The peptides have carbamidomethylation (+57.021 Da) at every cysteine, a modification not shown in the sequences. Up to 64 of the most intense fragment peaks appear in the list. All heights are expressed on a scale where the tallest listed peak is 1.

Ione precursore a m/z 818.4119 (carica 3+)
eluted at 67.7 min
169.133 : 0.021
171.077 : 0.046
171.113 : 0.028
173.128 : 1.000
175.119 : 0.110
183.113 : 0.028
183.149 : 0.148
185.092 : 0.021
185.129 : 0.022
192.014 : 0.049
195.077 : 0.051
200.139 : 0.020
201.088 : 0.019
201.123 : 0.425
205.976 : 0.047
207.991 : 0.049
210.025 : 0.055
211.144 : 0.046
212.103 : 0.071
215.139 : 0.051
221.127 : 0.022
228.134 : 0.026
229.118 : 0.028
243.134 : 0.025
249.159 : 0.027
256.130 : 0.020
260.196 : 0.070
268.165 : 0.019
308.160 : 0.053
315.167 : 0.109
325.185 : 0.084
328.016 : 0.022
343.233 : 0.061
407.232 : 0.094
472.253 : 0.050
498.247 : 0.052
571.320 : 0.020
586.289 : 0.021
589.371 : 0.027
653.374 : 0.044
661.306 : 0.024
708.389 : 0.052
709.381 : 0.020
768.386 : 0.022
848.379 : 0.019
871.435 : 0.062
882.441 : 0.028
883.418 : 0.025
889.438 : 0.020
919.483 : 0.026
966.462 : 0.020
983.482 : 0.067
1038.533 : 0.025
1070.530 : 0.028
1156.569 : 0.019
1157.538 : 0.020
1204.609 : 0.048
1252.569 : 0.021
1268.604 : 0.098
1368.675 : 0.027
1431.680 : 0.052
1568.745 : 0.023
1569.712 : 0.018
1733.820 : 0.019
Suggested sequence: SINPLGGFVHYGEVTNDFVM[+15.9949]LK - 99%
Modified residues: oxidation on M20
Formula: C112H169N27O33S
Calculated mass: 2452.2097 Da
Matched intensity: 69%
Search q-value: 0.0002
Protein's organism: Homo sapiens
Peak assignments:
169.133 : 0.021 [?]
171.077 : 0.046 [?]
171.113 : 0.028 [int LG]
173.128 : 1.000 [a2]
175.119 : 0.110 [?]
183.113 : 0.028 [b2-H2O]
183.149 : 0.148 [int PL-CO]
185.092 : 0.021 [?]
185.129 : 0.022 [?]
192.014 : 0.049 [?]
195.077 : 0.051 [?]
200.139 : 0.020 [int IN-CO]
201.088 : 0.019 [?]
201.123 : 0.425 [b2]
205.976 : 0.047 [?]
207.991 : 0.049 [?]
210.025 : 0.055 [?]
211.144 : 0.046 [int PL]
212.103 : 0.071 [int NP]
215.139 : 0.051 [?]
221.127 : 0.022 [?]
228.134 : 0.026 [int IN]
229.118 : 0.028 [int EV]
243.134 : 0.025 [?]
249.159 : 0.027 [?]
256.130 : 0.020 [?]
260.196 : 0.070 [y2]
268.165 : 0.019 [int PLG]
308.160 : 0.053 [?]
315.167 : 0.109 [b3]
325.185 : 0.084 [int INP]
328.016 : 0.022 [?]
343.233 : 0.061 [y3-CH4SO]
407.232 : 0.094 [y3]
472.253 : 0.050 [int PLGGF]
498.247 : 0.052 [?]
571.320 : 0.020 [int PLGGFV]
586.289 : 0.021 [?]
589.371 : 0.027 [y5-CH4SO]
653.374 : 0.044 [y5]
661.306 : 0.024 [?]
708.389 : 0.052 [?]
709.381 : 0.020 [?]
768.386 : 0.022 [y6]
848.379 : 0.019 [?]
871.435 : 0.062 [?]
882.441 : 0.028 [y7]
883.418 : 0.025 [?]
889.438 : 0.020 [?]
919.483 : 0.026 [y8-CH4SO]
966.462 : 0.020 [y8-NH3]
983.482 : 0.067 [y8]
1038.533 : 0.025 [?]
1070.530 : 0.028 [?]
1156.569 : 0.019 [?]
1157.538 : 0.020 [?]
1204.609 : 0.048 [?]
1252.569 : 0.021 [?]
1268.604 : 0.098 [y11]
1368.675 : 0.027 [?]
1431.680 : 0.052 [y12]
1568.745 : 0.023 [y13]
1569.712 : 0.018 [?]
1733.820 : 0.019 [?]

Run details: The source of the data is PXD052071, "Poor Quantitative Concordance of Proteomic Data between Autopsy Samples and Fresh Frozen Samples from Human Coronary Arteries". Biological source: Homo sapiens. The protein sample was treated with trypsin for digestion. The spectra come from Q Exactive HF, and fragmentation was by HCD.